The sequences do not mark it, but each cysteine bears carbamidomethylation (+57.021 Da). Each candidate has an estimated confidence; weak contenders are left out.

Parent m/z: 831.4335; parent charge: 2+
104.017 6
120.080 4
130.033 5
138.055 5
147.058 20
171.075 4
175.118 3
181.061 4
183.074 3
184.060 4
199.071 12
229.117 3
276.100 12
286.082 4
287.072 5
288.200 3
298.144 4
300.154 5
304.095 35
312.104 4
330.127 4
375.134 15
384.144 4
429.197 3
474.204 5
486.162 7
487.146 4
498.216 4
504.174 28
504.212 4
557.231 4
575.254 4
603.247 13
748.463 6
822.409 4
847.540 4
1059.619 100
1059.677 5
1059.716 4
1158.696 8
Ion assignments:
y1+ +R	175.118
y2+ +L	288.200
y6+	748.463
y7+ +V	847.540
y9+ +PD	1059.619
y10+ +V	1158.696
b2+ +CE(+14.02)	304.095
b3+ +A	375.134
b4+ +E	504.174
b5+ +V	603.247
b2-H2O+	286.082
b4-H2O+	486.162
a2+	276.100
EV internal	229.117
AEV internal	300.154
immonium F	120.080
Candidates:
#1 CE(+14.02)AEVPDVSFLLLR (90%)
Modified residues: methylation on E2
Elemental formula: C74H120N18O23S
Monoisotopic mass: 1660.8494 Da

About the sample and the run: The sample was digested using trypsin. Frag. method: HCD.